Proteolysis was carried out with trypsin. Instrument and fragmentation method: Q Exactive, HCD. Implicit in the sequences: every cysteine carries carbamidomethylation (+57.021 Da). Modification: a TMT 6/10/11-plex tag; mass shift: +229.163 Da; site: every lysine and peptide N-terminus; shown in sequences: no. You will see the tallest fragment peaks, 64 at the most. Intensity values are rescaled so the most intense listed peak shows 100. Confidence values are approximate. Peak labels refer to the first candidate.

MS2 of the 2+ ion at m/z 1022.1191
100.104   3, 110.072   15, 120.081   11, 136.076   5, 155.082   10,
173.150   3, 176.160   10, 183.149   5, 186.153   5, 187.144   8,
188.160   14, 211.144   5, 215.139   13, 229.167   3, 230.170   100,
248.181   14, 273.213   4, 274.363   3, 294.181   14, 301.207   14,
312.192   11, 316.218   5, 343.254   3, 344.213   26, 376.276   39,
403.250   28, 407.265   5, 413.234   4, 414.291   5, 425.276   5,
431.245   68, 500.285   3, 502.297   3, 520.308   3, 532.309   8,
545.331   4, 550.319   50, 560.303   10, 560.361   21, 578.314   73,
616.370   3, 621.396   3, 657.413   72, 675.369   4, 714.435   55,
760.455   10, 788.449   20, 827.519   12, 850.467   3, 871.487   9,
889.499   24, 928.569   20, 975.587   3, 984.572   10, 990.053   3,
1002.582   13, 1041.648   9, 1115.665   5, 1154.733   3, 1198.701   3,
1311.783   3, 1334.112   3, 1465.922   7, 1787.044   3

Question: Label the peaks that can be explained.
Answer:
376.276	y1
560.361	y3
657.413	y4
714.435	y5
827.519	y6
928.569	y7
1041.648	y8
1154.733	y9
1465.922	y12
344.213	b1
431.245	b2
578.314	b3
675.369	b4
788.449	b5
889.499	b6
1002.582	b7
1115.665	b8
413.234	b2-H2O
560.303	b3-H2O
871.487	b6-H2O
984.572	b7-H2O
1198.701	b9-H2O
1311.783	b10-H2O
316.218	a1
403.250	a2
550.319	a3
760.455	a5
155.082	internal GP
183.149	internal PI-CO
187.144	internal IT-CO
211.144	internal PI
215.139	internal IT
294.181	internal PIT-H2O
312.192	internal PIT
425.276	internal PITI
120.081	imm F
230.170	cleaved tag

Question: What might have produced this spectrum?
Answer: NSFPITIITLGPPSK - confident, 99%

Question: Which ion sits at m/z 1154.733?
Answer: At m/z 1154.733: y9, corresponding to the last 9 residues (IITLGPPSK), charge 1+.